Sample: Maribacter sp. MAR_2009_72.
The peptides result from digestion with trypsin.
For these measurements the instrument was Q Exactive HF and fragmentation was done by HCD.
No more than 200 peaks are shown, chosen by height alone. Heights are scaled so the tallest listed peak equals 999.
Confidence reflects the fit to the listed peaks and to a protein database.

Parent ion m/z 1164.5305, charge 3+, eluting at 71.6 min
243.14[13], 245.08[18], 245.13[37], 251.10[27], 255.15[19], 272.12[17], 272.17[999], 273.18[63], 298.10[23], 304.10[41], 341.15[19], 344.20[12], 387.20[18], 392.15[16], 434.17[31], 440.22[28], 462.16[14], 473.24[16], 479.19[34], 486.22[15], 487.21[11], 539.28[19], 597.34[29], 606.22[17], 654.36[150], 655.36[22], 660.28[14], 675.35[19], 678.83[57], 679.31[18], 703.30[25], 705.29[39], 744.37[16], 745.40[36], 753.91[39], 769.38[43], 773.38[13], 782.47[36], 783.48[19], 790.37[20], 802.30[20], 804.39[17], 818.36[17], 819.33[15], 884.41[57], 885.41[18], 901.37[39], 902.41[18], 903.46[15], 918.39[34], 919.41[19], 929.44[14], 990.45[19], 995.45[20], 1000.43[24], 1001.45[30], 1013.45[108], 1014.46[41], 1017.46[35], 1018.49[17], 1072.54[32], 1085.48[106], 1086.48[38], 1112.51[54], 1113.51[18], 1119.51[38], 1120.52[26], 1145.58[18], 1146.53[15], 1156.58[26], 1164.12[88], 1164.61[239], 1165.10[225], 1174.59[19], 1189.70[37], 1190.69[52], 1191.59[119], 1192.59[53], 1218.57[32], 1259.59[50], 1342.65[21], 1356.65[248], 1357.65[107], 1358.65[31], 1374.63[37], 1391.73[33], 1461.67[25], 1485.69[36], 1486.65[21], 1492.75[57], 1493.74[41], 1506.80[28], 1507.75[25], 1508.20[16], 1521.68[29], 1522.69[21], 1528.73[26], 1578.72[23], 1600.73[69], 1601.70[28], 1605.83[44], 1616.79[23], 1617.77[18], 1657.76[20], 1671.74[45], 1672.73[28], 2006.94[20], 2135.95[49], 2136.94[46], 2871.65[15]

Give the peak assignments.
int. DE at 245.08 | int. PF at 245.13 | b2 at 251.10 | y2-NH3 at 255.15 | y2 at 272.17 | y2 iso1 at 273.18 | int. NPE at 341.15 | int. PFV at 344.20 | y3 at 387.20 | int. NDFG at 434.17 | int. PENV at 440.22 | b4-NH3 at 462.16 | int. EPFV at 473.24 | b4 at 479.19 | int. PENVV at 539.28 | y5 at 597.34 | y6 at 654.36 | y6 iso1 at 655.36 | y12 2+ at 678.83 | b12-NH3 2+ at 679.31 | b6 at 705.29 | y7 at 769.38 | b7-NH3 at 802.30 | b7 at 819.33 | y8 at 884.41 | y8 iso1 at 885.41 | b8-NH3 at 901.37 | b16-NH3 2+ at 902.41 | b8 at 918.39 | y9-H2O at 995.45 | b9-NH3 at 1000.43 | y9 at 1013.45 | y9 iso1 at 1014.46 | b9 at 1017.46 | y10 at 1112.51 | y10 iso1 at 1113.51 | b10 at 1145.58 | b11 at 1259.59 | y12 at 1356.65 | y12 iso1 at 1357.65 | y12 iso2 at 1358.65 | b12 at 1374.63 | y13 at 1485.69 | b13 at 1521.68 | b13 iso1 at 1522.69 | b14 at 1578.72 | y14 at 1600.73 | b29-H2O 2+ at 1601.70 | y15 at 1671.74 | y15 iso1 at 1672.73 | b18 at 2006.94 | b19 at 2135.95 | b19 iso1 at 2136.94

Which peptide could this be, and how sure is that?
SYNNPENVVKNDFGLEADEPFVEDDGPLDPR
How sure: near certain, 99%
Competing matches: none found

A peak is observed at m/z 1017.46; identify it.
The peak at m/z 1017.46 comes from b9, that is, the first 9 residues (SYNNPENVV), charge 1+.